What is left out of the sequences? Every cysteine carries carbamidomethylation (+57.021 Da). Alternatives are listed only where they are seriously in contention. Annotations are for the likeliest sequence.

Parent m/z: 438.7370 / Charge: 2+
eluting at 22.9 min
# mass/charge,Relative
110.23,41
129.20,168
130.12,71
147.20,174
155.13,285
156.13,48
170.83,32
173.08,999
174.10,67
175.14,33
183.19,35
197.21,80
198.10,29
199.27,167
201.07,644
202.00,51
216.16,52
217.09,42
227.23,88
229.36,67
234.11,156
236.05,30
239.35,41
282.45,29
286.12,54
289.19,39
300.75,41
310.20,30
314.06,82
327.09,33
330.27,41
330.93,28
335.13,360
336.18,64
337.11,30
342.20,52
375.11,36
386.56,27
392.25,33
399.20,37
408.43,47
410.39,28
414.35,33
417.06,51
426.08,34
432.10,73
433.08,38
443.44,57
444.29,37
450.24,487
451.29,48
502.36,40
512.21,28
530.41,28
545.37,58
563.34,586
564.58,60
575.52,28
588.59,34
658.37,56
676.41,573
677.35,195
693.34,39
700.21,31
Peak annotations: y1 +K (147.20), y2 +S (234.11), y3 +T (335.13), y4 +D (450.24), y5 +I (563.34), y6 +I (676.41), b2 +AE (201.07), b3 +I (314.06), y1-H2O (129.20), y2-H2O (216.16), y5-H2O (545.37), y6-H2O (658.37), a2 (173.08), a3 (286.12), y4 M+1 (451.29), y6 M+1 (677.35)
Hits:
  AEIIDTSK, near certain, 99%
Modifications: none; Elemental formula: C37H65N9O15; Theoretical neutral mass: 875.4600 Da; Intensity explained: 66%; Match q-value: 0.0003; Source protein: Transcription elongation factor GreA (greA, A0A1S1P4F8); Residues: 74-81; Precursor neutral mass: 875.459 Da; Order not shown by the fragments: A1-E2

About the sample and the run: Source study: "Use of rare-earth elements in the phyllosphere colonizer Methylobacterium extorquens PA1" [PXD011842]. Derived from Methylorubrum extorquens PA1. Enzymatic digestion was performed using trypsin. Which instrument and fragmentation? Orbitrap Fusion and HCD. Low-resolution MS/MS; allow 0.5 m/z on fragment masses.